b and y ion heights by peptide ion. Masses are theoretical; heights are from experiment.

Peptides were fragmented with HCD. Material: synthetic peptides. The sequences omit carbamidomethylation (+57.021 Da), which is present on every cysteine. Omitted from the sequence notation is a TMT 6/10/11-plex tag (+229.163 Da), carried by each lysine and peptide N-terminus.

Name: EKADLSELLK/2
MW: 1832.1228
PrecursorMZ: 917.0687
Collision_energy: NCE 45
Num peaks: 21
359.21 30 b1+
376.28 65 y1+
489.36 26 y2+
508.31 4 b5++
551.83 9 b6++
559.34 6 y8++
602.44 15 y3+
616.35 12 b7++
716.47 34 b2+
731.49 6 y4+
787.51 15 b3+
818.52 8 y5+
902.53 100 b4+
931.60 10 y6+
1015.62 15 b5+
1046.63 5 y7+
1102.65 15 b6+
1117.67 4 y8+
1231.69 31 b7+
1344.78 7 b8+
1457.86 2 b9+

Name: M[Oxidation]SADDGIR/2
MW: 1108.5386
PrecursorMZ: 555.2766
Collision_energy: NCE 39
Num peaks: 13
175.12 35 y1+
288.20 1 y2+
345.22 100 y3+
377.21 3 b1+
460.25 39 y4+
464.24 1 b2+
535.27 2 b3+
575.28 1 y5+
646.32 10 y6+
650.30 4 b4+
733.35 7 y7+
765.33 4 b5+
822.35 5 b6+

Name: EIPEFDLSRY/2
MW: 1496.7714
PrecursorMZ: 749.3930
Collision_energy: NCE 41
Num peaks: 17
182.08 1 y1+
338.18 3 y2+
359.21 100 b1+
425.21 4 y3+
472.30 51 b2+
538.30 44 y4+
569.35 2 b3+
653.33 3 y5+
658.86 2 b9++
698.39 25 b4+
800.39 10 y6+
929.44 2 y7+
960.49 27 b6+
1026.49 20 y8+
1073.57 2 b7+
1139.57 7 y9+
1160.60 3 b8+

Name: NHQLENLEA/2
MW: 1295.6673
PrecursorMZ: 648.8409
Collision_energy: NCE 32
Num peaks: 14
219.10 2 y2+
332.18 1 y3+
344.21 3 b1+
361.71 18 b4++
426.23 32 b5++
481.27 12 b2+
483.25 100 b6++
539.80 31 b7++
604.32 10 b8++
609.33 14 b3+
722.41 8 b4+
851.46 10 b5+
965.50 7 b6+
1078.58 2 b7+

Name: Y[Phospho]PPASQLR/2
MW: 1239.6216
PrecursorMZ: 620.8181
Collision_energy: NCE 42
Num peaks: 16
175.12 69 y1+
288.20 12 y2+
336.20 4 y6++
384.72 7 y7++
416.26 7 y3+
473.20 100 b1+
503.29 17 y4+
570.25 16 b2+
574.33 5 y5+
667.31 2 b3+
671.38 17 y6+
738.34 16 b4+
768.44 76 y7+
825.37 5 b5+
953.43 5 b6+
1066.52 5 b7+